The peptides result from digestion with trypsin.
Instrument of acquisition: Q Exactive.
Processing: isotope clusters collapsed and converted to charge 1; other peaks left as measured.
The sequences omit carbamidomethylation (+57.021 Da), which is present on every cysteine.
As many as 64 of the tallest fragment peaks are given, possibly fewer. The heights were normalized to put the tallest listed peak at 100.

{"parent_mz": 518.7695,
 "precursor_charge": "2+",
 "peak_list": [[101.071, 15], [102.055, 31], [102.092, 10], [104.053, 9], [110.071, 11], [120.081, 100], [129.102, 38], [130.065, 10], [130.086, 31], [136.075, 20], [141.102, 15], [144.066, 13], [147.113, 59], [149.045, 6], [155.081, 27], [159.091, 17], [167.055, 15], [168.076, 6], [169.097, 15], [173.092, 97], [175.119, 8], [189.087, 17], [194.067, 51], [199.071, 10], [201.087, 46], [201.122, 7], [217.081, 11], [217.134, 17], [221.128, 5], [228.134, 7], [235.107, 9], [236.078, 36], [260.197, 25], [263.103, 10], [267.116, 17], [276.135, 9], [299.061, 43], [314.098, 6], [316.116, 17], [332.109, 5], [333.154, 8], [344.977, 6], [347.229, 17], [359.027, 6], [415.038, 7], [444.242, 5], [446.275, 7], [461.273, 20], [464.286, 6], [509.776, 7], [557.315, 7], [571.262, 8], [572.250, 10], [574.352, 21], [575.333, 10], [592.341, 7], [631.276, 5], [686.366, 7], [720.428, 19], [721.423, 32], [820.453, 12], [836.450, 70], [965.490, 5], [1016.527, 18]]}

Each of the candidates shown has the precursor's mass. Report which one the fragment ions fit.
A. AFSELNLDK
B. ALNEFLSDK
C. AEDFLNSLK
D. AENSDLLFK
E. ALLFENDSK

C, AEDFLNSLK.

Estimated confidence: very strong, 99%
Peak identities: 147.113 is y1 +K, 260.197 is y2 +L, 347.229 is y3 +S, 461.273 is y4 +N, 574.352 is y5 +L, 721.423 is y6 +F, 836.450 is y7 +D, 965.490 is y8 +E, 201.087 is b2 +AE, 316.116 is b3 +D, 129.102 is y1-H2O, 130.086 is y1-NH3, 444.242 is y4-NH3, 173.092 is a2, 201.122 is int(SL), 228.134 is int(LN), 235.107 is int(DF-CO), 263.103 is int(DF), 102.055 is immonium E, 120.081 is immonium F